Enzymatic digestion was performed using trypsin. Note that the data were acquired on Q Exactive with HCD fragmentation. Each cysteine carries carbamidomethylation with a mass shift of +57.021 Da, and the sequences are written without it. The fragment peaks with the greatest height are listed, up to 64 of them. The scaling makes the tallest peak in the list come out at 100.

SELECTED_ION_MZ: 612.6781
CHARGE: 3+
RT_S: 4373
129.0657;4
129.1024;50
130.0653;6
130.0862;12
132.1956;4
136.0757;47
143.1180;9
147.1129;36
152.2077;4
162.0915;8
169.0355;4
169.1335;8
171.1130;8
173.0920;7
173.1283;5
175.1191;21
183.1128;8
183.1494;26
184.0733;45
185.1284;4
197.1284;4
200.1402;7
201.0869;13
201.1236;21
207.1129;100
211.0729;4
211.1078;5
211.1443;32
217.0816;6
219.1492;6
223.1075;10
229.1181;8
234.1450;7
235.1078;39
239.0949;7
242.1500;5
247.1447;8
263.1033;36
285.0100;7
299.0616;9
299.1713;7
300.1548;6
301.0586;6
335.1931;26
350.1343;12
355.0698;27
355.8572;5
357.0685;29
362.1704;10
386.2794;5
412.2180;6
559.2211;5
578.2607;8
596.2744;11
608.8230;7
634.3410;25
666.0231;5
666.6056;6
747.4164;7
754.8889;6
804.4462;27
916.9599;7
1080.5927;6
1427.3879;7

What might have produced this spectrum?
SFDFVLPLLGLAEVTSK
Confidence: very strong

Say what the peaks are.
ion	m/z
y(1)-18	129.10
y(1)-17	130.09
y(1)	147.11
a(2)	207.11
y(2)	234.15
b(2)	235.11
int GLA	242.15
int AEV	300.15
y(3)	335.19
b(3)	350.13
int DFV	362.17
b(5)-18	578.26
b(5)	596.27
y(6)	634.34
y(8)	804.45

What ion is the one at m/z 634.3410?
The ion at m/z 634.3410 is y(6), corresponding to the last 6 residues (AEVTSK), charge 1+.

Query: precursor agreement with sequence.
Expected m/z 612.6766; deviation +2.4 ppm.

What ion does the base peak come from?
It is a(2) at m/z 207.1129: the first 2 residues (SF), charge 1+, minus CO.

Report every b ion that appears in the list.
b2, b3 and b5.